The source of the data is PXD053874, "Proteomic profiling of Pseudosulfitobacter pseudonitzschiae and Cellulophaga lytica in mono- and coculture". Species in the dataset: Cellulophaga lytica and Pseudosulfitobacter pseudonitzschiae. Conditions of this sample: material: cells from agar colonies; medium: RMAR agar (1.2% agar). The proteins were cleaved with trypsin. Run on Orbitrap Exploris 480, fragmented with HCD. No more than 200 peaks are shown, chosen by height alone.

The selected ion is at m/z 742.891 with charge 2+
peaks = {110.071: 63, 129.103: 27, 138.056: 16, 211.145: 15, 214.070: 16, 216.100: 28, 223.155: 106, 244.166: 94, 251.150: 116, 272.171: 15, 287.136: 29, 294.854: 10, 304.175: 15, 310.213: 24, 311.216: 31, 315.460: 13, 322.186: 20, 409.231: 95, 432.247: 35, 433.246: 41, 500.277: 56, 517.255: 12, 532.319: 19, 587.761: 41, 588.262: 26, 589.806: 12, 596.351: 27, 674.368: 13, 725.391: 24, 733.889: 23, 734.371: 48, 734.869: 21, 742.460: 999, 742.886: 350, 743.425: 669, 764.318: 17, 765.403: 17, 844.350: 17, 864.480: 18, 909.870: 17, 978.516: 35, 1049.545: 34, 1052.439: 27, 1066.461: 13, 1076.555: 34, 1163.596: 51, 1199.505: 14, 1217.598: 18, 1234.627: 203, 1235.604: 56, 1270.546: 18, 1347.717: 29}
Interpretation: HLANANVQIDHPR (prob. 99%)
Mods: none
Theoretical neutral mass: 1483.7644 Da
Species: Cellulophaga lytica
Order not shown by the fragments: Q8-D10, P12-R13
Labelled peaks: 1234.627 is y11 | 251.150 is b2 | 223.155 is a2 | 409.231 is y3 | 110.071 is immonium H | 1163.596 is y10 | 734.371 is prec-NH3++ | 978.516 is y8 | 1076.555 is b10 | 1049.545 is y9 | 1347.717 is y12 | 733.889 is prec-H2O++ | 734.869 is prec-NH3++ iso1 | 322.186 is b3 | 864.480 is y7 | 1217.598 is y11-NH3 | 765.403 is y6 | 304.175 is b3-H2O | 272.171 is y2 | 674.368 is y12++